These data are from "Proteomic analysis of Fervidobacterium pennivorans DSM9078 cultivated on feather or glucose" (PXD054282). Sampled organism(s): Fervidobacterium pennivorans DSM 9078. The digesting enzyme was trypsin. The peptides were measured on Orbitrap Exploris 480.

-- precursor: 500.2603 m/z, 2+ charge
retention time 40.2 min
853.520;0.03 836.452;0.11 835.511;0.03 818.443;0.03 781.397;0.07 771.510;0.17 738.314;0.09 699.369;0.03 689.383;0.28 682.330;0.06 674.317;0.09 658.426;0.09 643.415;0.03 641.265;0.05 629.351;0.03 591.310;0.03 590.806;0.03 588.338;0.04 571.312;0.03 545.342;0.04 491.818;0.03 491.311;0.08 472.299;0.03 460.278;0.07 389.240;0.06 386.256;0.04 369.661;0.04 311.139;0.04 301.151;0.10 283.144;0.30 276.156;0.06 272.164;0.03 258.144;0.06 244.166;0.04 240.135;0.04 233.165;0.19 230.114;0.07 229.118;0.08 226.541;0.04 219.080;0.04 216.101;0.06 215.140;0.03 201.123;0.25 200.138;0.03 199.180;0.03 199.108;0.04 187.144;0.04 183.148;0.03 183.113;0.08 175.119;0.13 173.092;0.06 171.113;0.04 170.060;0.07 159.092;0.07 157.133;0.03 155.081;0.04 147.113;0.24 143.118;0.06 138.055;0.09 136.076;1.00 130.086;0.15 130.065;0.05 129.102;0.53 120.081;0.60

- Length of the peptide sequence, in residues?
  Peptide length = 8 residues.

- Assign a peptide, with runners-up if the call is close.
  YFTQALEK, 0.99

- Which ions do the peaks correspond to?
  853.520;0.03[none] 836.452;0.11[y7] 835.511;0.03[none] 818.443;0.03[y7-18] 781.397;0.07[none] 771.510;0.17[none] 738.314;0.09[none] 699.369;0.03[none] 689.383;0.28[y6] 682.330;0.06[none] 674.317;0.09[none] 658.426;0.09[none] 643.415;0.03[none] 641.265;0.05[none] 629.351;0.03[none] 591.310;0.03[none] 590.806;0.03[none] 588.338;0.04[y5] 571.312;0.03[y5-17] 545.342;0.04[none] 491.818;0.03[none] 491.311;0.08[none] 472.299;0.03[none] 460.278;0.07[y4] 389.240;0.06[y3] 386.256;0.04[none] 369.661;0.04[none] 311.139;0.04[b2] 301.151;0.10[int. TQA] 283.144;0.30[a2] 276.156;0.06[y2] 272.164;0.03[none] 258.144;0.06[y2-18] 244.166;0.04[none] 240.135;0.04[none] 233.165;0.19[none] 230.114;0.07[int. TQ] 229.118;0.08[none] 226.541;0.04[none] 219.080;0.04[none] 216.101;0.06[none] 215.140;0.03[none] 201.123;0.25[none] 200.138;0.03[none] 199.180;0.03[none] 199.108;0.04[none] 187.144;0.04[none] 183.148;0.03[none] 183.113;0.08[none] 175.119;0.13[none] 173.092;0.06[none] 171.113;0.04[none] 170.060;0.07[none] 159.092;0.07[none] 157.133;0.03[none] 155.081;0.04[none] 147.113;0.24[y1] 143.118;0.06[none] 138.055;0.09[none] 136.076;1.00[Imm-Y] 130.086;0.15[y1-17] 130.065;0.05[none] 129.102;0.53[y1-18] 120.081;0.60[Imm-F]

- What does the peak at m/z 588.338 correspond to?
  The m/z 588.338 peak is y5, meaning the last 5 residues (QALEK), charge 1+.

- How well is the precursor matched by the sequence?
  The error is -1.2 ppm, given a calculated m/z of 500.2609.

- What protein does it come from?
  Uncharacterized protein (Ferpe_1318, H9UD02), residues 41 to 48.

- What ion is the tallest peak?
  m/z 136.076, ion Imm-Y, the immonium ion of tyrosine.